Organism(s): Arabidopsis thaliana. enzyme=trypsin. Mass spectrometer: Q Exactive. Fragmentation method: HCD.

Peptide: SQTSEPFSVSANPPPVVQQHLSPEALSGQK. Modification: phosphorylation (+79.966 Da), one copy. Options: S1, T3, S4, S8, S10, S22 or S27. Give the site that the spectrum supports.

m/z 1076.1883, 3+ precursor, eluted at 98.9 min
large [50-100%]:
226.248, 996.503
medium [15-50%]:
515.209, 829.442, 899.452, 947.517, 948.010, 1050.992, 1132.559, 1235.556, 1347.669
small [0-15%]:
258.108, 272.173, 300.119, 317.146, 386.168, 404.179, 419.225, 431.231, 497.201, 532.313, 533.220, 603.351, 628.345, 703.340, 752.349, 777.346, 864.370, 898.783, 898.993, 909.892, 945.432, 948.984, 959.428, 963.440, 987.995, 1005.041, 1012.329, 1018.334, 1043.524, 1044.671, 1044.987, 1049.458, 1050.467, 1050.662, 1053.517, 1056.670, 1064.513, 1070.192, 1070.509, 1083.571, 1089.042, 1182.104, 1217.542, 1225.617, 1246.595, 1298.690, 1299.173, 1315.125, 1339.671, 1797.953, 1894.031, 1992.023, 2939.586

The modification is on S22: SQTSEPFSVSANPPPVVQQHLS[Phospho]PEALSGQK. y4 at 419.225, y6 at 603.351 and y8 at 829.442 will fit S22 but will not fit S27. There is a fit between y18++ at 996.503, y19++ at 1053.517 and b12 at 1235.556 and S22, and none between y18++ at 996.503, y19++ at 1053.517 and b12 at 1235.556 and S10. Modification at S22 explains y18++ at 996.503, y21++ at 1132.559 and b12 at 1235.556; modification at S8 does not.

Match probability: 0.99
Fragment matches:
mz,ion
300.12,b3-NH3
317.15,b3
386.17,b4-H2O
404.18,b4
419.23,y4
431.23,PFSV internal
515.21,b5-H2O
532.31,y5
533.22,b5
603.35,y6
777.35,b7
829.44,y8
864.37,b8
898.99,y17-H3PO4++
899.45,y16++
945.43,b9-H2O
947.52,y18-H3PO4++
948.01,y18-H3PO4++ 13C
963.44,b9
988.00,y18-NH3++
996.50,y18++
1043.52,prec-H3PO4+++
1050.47,b10
1050.99,b20-NH3++
1053.52,y19++
1070.19,prec-H2O+++
1070.51,prec-NH3+++
1083.57,y21-H3PO4++
1089.04,y20++
1132.56,y21++
1182.10,y22++
1217.54,b12-H2O
1225.62,y23++
1235.56,b12
1246.60,y11
1298.69,y25-H3PO4++
1347.67,y25++
1894.03,y18-H3PO4
1992.02,y18